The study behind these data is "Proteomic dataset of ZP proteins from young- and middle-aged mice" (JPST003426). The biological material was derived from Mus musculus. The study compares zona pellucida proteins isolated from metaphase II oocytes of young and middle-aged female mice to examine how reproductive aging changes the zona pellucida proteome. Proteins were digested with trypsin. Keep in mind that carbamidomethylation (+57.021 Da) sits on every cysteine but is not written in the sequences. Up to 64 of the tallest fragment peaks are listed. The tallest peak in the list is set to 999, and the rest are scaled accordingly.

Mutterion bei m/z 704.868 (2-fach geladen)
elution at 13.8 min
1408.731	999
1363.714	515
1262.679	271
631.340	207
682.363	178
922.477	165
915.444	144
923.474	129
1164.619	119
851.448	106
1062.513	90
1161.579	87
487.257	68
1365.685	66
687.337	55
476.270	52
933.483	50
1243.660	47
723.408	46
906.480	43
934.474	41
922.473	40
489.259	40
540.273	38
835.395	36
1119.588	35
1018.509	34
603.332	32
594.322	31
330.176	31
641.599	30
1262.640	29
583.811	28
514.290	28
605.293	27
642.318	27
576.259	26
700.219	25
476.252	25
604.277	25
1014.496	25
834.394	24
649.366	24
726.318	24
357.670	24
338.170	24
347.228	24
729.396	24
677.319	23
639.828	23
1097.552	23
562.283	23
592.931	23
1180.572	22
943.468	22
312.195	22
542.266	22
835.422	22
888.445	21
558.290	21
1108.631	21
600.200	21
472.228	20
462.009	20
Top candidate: FPK[+114.0317]AEFVEVTK (moderate)
Observed mass: 1407.721 Da
Annotated peaks:
347.228  y3
476.270  y4
487.257  b3
540.273  b4-H2O
558.290  b4
631.340  y10²⁺
687.337  b5
834.394  b6
851.448  y7
915.444  b7-H2O
922.477  y8
923.474  y8 13C
933.483  b7
1062.513  b8
1161.579  b9
1164.619  y9
1243.660  y10-H2O
1262.640  b10
1408.731  parent